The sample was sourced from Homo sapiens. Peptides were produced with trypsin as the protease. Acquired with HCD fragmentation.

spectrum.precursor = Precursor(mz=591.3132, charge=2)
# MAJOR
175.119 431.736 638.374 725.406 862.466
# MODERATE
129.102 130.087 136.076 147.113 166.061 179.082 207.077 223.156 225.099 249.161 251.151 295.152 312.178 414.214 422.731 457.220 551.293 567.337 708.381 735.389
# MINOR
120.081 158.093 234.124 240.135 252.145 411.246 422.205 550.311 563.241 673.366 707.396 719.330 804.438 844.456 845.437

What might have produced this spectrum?
1. (carb)-YIHSAGVVHR | 0.99

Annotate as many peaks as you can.
175.119 -> y1, 312.178 -> y2, 411.246 -> y3, 567.337 -> y5, 638.374 -> y6, 725.406 -> y7, 862.466 -> y8, 431.736 -> y8 2+, 207.077 -> b1, 457.220 -> b3, 158.093 -> y1-NH3, 295.152 -> y2-NH3, 550.311 -> y5-NH3, 707.396 -> y7-H2O, 708.381 -> y7-NH3, 844.456 -> y8-H2O, 845.437 -> y8-NH3, 422.731 -> y8-H2O 2+, 179.082 -> a1, 223.156 -> IH-CO internal, 225.099 -> HS internal, 251.151 -> IH internal, 136.076 -> immonium Y